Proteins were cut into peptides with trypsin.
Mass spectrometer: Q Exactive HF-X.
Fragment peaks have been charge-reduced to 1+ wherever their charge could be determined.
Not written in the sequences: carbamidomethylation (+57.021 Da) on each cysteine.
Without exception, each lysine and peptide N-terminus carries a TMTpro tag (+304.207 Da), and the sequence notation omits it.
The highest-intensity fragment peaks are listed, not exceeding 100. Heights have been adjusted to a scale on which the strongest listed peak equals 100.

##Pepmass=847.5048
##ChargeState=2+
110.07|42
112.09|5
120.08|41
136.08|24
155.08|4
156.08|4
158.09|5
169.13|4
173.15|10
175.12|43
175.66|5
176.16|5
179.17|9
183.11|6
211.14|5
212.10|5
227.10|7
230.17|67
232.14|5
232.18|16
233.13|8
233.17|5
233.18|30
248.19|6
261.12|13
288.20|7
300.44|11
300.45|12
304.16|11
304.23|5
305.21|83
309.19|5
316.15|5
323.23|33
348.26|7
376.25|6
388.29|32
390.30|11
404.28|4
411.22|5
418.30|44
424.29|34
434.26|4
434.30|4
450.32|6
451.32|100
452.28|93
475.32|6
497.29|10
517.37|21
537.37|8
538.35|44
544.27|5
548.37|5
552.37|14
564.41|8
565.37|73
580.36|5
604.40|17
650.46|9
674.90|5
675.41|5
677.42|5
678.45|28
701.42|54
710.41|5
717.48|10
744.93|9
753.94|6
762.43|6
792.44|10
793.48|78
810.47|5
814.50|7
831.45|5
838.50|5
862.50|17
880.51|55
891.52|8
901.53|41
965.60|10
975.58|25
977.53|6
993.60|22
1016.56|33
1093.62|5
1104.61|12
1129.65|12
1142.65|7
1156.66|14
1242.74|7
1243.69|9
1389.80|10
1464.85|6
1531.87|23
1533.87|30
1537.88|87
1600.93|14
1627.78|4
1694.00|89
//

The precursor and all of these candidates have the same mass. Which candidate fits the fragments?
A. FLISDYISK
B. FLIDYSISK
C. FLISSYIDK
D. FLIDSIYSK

The answer is D. Compare the matched b and y ions: 12 for A, 12 for B, 8 for C and 15 for D.

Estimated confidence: confident
Annotation:
m/z 120.08: Imm-F
m/z 136.08: Imm-Y
m/z 305.21: whole tag
m/z 316.15: int. IDS
m/z 424.29: a1
m/z 434.30: y1-17
m/z 451.32: y1
m/z 452.28: b1
m/z 537.37: a2
m/z 538.35: y2
m/z 565.37: b2
m/z 650.46: a3
m/z 678.45: b3
m/z 701.42: y3
m/z 793.48: b4
m/z 814.50: y4
m/z 838.50: parent-18(2+)
m/z 862.50: b5-18
m/z 880.51: b5
m/z 901.53: y5
m/z 965.60: a6
m/z 975.58: b6-18
m/z 993.60: b6
m/z 1016.56: y6
m/z 1129.65: y7
m/z 1156.66: b7
m/z 1243.69: b8
m/z 1694.00: parent